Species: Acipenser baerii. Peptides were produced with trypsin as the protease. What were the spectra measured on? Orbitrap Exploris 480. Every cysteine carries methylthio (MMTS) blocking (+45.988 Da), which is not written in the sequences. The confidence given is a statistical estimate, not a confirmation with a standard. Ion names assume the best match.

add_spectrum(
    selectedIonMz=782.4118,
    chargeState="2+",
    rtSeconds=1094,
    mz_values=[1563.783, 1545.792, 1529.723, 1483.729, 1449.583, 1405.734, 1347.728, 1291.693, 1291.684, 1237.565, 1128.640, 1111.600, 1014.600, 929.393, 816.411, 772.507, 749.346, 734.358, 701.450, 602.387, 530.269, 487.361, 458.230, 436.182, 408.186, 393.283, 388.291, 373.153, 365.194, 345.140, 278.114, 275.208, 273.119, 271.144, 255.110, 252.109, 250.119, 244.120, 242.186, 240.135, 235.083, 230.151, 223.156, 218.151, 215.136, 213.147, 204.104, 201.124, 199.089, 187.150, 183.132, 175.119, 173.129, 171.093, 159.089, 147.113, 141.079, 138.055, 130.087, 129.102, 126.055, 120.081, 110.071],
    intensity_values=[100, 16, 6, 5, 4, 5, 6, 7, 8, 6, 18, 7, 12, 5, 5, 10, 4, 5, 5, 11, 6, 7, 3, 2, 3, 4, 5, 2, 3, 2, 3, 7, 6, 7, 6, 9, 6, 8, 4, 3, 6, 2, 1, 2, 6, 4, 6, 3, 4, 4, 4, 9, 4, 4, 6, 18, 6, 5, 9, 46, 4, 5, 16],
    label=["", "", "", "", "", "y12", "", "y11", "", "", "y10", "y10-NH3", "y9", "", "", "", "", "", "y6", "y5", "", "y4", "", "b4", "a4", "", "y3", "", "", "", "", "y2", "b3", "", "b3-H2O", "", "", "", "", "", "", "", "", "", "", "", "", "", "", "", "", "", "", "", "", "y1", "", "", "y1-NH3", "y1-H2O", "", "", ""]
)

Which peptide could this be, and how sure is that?
GTNYNNQAVDVLKK - 0.99

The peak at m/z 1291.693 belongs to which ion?
What appears at m/z 1291.693 is y11, namely the last 11 residues (YNNQAVDVLKK), charge 1+.